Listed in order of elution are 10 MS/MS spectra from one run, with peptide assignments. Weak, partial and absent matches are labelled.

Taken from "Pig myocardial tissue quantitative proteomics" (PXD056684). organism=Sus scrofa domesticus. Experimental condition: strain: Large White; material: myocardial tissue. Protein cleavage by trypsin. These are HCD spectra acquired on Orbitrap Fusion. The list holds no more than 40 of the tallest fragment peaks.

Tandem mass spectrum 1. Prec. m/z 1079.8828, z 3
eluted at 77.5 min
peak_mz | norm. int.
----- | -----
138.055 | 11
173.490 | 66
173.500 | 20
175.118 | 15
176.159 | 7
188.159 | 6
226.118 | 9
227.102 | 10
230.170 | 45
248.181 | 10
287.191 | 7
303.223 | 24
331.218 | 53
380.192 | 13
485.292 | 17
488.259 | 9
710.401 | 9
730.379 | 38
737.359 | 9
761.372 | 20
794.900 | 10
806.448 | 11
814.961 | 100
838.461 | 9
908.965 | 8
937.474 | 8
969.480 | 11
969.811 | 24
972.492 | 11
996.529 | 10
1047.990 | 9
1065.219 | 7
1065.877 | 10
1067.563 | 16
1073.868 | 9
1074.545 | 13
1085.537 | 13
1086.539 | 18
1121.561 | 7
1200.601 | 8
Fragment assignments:
175.118 y1
488.259 y6
761.372 y8
730.379 y12²⁺
794.900 y13²⁺
972.492 y17²⁺
1085.537 y19²⁺
969.480 y27³⁺
331.218 b1
485.292 b3
710.401 b5
838.461 b6
996.529 b8
1067.563 b9
303.223 a1
1073.868 p-NH3³⁺
380.192 internal PGPQ
230.170 cleaved tag
969.811 y27³⁺+i
Rank 1: [+229.1629]-TPGPQQGTAPEAGNLEPEK[+229.1629]DC[+57.0215]IAGGAGR via the M+1 peak
ID confidence: high
PTMs: a TMT 6/10/11-plex tag on the N-terminus, a TMT 6/10/11-plex tag on K19 and carbamidomethylation on C21; Measured neutral mass: 3236.627 Da (M+1 peak); Residues whose order the peaks leave open: P2-G3, P4-Q5, G7-T8, P10-E11, A12-L15, P17-D20, C21-I22, A23-G27

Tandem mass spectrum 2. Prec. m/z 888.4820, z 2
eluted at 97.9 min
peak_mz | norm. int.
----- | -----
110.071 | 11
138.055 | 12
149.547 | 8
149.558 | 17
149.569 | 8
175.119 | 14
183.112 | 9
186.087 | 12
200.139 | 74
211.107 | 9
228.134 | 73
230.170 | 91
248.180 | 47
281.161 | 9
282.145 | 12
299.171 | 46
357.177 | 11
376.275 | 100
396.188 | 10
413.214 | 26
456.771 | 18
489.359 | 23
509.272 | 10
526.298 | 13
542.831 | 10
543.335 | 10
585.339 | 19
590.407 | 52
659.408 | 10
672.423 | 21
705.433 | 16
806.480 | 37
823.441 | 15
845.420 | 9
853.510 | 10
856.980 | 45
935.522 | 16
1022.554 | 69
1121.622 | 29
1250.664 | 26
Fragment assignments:
376.275 y1
489.359 y2
590.407 y3
705.433 y4
806.480 y5
935.522 y6
1022.554 y7
1121.622 y8
1250.664 y9
228.134 b2
299.171 b3
413.214 b4
526.298 b5
211.107 b2-NH3
281.161 b3-H2O
282.145 b3-NH3
396.188 b4-NH3
509.272 b5-NH3
200.139 a2
186.087 internal AN
357.177 internal NIE
230.170 cleaved tag
Rank 1: NLANIEVSETDTIK[+229.1629]
ID confidence: very high
PTMs: a TMT 6/10/11-plex tag on K14; Measured neutral mass: 1774.949 Da; Residues whose order the peaks leave open: N1-L2

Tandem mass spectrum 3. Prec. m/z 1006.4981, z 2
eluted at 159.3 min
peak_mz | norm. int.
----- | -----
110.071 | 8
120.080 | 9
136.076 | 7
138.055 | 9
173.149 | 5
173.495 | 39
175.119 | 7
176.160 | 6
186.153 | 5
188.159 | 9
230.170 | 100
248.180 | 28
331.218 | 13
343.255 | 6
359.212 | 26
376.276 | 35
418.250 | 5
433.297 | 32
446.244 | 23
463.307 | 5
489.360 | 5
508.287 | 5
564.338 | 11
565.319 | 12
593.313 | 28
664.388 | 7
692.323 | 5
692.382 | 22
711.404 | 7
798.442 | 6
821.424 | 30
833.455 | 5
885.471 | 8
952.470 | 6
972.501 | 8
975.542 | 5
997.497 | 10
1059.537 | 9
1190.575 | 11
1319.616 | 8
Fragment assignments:
376.276 y1
433.297 y2
564.338 y3
711.404 y4
798.442 y5
885.471 y6
972.501 y7
1059.537 y8
1190.575 y9
1319.616 y10
359.212 b1
446.244 b2
593.313 b3
692.382 b4
821.424 b5
952.470 b6
331.218 a1
418.250 a2
565.319 a3
664.388 a4
120.080 imm F
230.170 cleaved tag
Rank 1: [+229.1629]-ESFVEMSSSSFMGK[+229.1629] via the M+1 peak
ID confidence: very high
PTMs: a TMT 6/10/11-plex tag on the N-terminus and a TMT 6/10/11-plex tag on K14; Measured neutral mass: 2010.982 Da (M+1 peak); Residues whose order the peaks leave open: none

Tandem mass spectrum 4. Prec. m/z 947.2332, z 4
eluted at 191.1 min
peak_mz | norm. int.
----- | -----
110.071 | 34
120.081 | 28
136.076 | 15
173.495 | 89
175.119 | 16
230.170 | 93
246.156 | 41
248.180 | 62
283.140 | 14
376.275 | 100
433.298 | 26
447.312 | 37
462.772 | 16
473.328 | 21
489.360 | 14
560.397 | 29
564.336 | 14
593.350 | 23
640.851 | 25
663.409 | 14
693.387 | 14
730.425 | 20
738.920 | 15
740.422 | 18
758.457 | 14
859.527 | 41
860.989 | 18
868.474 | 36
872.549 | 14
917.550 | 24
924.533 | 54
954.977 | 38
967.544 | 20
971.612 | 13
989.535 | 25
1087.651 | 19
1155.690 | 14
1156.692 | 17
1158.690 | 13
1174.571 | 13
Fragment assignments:
175.119 y1
246.156 y2
640.851 y11²⁺
954.977 y17²⁺
593.350 b3
740.422 b4
868.474 b5
967.544 b6
283.140 internal PGQ
120.081 imm F
136.076 imm Y
230.170 cleaved tag
Rank 1: [+229.1629]-TYVFQVQAVNSAGPGQPSMPTDPVLLEDRPDAR via the M+1 peak
ID confidence: high
PTMs: a TMT 6/10/11-plex tag on the N-terminus; Measured neutral mass: 3784.904 Da (M+1 peak); Residues whose order the peaks leave open: T1-V3, Q7-Q16, P17-D22, P23-D31

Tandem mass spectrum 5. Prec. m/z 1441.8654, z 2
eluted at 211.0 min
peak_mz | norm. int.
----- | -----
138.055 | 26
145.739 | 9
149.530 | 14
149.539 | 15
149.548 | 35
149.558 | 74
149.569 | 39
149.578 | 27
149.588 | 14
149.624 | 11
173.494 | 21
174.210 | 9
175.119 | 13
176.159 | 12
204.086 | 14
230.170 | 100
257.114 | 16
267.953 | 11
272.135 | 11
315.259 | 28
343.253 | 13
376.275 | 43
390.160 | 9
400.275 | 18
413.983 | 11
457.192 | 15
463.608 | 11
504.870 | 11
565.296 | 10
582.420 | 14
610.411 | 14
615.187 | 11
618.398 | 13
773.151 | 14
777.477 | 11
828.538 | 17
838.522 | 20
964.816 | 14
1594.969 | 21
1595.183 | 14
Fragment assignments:
376.275 y1
618.398 y3
828.538 y5
343.253 b1
400.275 b2
610.411 b4
838.522 b6
315.259 a1
582.420 a4
230.170 cleaved tag
Rank 1: [+229.1629]-IGPILDNSTLQSEVK[+229.1629]PILEK[+229.1629] via the M+1 peak
ID confidence: high
PTMs: a TMT 6/10/11-plex tag on the N-terminus, a TMT 6/10/11-plex tag on K15 and a TMT 6/10/11-plex tag on K20; Measured neutral mass: 2881.716 Da (M+1 peak); Residues whose order the peaks leave open: P3-I4, L5-D6, N7-K15, P16-I17, L18-E19

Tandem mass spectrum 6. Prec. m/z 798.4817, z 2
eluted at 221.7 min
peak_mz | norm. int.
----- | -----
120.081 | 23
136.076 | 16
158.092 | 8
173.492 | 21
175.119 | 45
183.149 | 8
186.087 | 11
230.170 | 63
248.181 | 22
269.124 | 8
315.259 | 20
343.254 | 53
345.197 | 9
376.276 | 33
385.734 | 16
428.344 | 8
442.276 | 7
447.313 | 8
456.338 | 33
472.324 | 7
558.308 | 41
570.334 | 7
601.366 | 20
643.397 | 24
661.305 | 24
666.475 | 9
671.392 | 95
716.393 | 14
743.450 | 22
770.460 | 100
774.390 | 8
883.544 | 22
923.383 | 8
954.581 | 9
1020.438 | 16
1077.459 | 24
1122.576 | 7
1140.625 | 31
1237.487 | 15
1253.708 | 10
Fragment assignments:
175.119 y1
472.324 y4
601.366 y5
716.393 y6
1140.625 y10
1253.708 y11
343.254 b1
456.338 b2
666.475 b4
158.092 y1-NH3
315.259 a1
428.344 a2
230.170 cleaved tag
Rank 1: [+229.1629]-LLPLVN[+0.9840]DEALIR
ID confidence: very high
PTMs: a TMT 6/10/11-plex tag on the N-terminus and deamidation on N6; Measured neutral mass: 1594.949 Da; Residues whose order the peaks leave open: P3-L4, V5-N6, A9-I11

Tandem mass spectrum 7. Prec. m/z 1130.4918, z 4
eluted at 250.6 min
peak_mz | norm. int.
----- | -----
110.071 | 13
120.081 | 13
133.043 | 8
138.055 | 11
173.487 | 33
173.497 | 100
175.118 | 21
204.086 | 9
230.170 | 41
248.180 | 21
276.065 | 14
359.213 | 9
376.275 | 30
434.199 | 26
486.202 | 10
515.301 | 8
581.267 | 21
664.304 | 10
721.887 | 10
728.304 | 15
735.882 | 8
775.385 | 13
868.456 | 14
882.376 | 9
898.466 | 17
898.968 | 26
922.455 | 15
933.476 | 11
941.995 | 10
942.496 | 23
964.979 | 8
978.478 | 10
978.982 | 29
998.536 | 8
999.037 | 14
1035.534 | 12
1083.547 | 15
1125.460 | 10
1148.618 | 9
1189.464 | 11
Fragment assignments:
175.118 y1
434.199 y4
581.267 y5
728.304 y6
1189.464 y10
359.213 b1
515.301 b3
775.385 b5
922.455 b6
1035.534 b7
1148.618 b8
735.882 b11²⁺
898.466 b14²⁺
978.478 b15²⁺
1083.547 b17²⁺
664.304 y6-CH4SO
882.376 y8-CH4SO
1125.460 y10-CH4SO
486.202 internal PLDC[+57.0215]
110.071 imm H
120.081 imm F
133.043 imm C(cam)
230.170 cleaved tag
898.968 b14²⁺+i
978.982 b15²⁺+i
Rank 1: [+229.1629]-EGVMEFLLANHPLDC[+57.0215]PIC[+57.0215]DQGGEC[+57.0215]DLQDQSMM[+15.9949]FGSDR via the M+2 peak
ID confidence: moderate
Competing matches: [+229.1629]-EGVMEFLLANHPLDC[+57.0215]PIC[+57.0215]DQGGEC[+57.0215]DLQDQSM[+15.9949]MFGSDR via the M+2 peak, very low
The doubt is over which residue is modified.
Measured neutral mass: 4517.938 Da (M+2 peak)

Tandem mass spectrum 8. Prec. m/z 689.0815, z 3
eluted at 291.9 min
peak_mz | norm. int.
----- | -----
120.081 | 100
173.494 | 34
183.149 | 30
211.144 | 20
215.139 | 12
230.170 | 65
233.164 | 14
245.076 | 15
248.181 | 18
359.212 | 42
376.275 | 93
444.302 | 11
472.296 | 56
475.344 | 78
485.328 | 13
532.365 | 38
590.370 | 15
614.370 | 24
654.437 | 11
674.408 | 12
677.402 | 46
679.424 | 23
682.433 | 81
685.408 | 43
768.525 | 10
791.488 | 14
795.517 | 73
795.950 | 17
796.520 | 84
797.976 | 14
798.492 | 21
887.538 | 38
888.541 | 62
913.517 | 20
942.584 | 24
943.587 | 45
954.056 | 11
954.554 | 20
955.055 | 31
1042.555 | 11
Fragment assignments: no assignments
Rank 1: none found
Measured neutral mass: 2064.223 Da

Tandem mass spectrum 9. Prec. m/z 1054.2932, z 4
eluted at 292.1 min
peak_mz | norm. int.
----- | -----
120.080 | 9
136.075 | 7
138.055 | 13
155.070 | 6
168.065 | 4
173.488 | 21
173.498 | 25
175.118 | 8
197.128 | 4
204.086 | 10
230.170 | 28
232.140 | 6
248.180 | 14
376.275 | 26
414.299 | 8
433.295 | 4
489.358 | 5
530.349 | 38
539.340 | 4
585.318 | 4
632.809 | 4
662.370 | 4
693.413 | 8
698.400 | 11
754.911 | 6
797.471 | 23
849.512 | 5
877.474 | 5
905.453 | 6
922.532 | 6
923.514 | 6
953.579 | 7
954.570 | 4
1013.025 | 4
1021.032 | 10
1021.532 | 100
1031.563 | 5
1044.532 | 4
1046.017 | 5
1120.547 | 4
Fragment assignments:
376.275 y1
433.295 y2
530.349 y3
693.413 y4
585.318 b4
698.400 b5
797.471 b6
136.075 imm Y
230.170 cleaved tag
Rank 1: [+229.1629]-NPSGLVPVLENSQGQLIYESAITC[+57.0215]EYLDEAYPGK[+229.1629] via the M+1 peak
ID confidence: low
Measured neutral mass: 4213.144 Da (M+1 peak)

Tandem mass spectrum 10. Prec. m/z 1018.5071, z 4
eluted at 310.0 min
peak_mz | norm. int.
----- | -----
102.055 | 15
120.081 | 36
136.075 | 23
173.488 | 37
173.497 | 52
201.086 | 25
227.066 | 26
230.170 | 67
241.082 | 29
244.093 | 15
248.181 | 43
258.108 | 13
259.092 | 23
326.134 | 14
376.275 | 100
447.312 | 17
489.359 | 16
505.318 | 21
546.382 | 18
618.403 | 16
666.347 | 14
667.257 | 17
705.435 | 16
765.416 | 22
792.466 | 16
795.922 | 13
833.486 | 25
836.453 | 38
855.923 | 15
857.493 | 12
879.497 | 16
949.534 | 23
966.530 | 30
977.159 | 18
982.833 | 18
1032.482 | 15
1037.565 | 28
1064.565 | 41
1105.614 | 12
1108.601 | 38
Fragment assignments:
1032.482 y8
836.453 b11²⁺
102.055 imm E
120.081 imm F
136.075 imm Y
230.170 cleaved tag
Rank 1: [+229.1629]-HPDK[+229.1629]VDLGTYSVSVSDTDGVSSSFVLDEEELER via the M+1 peak
ID confidence: low
Competing matches: [+229.1629]-AQQFYRDAAEAEAWMGEQELHMMGQEK[+229.1629]AK[+229.1629], very low
More than one sequence is compatible with the scan.
Measured neutral mass: 4069.999 Da (M+1 peak)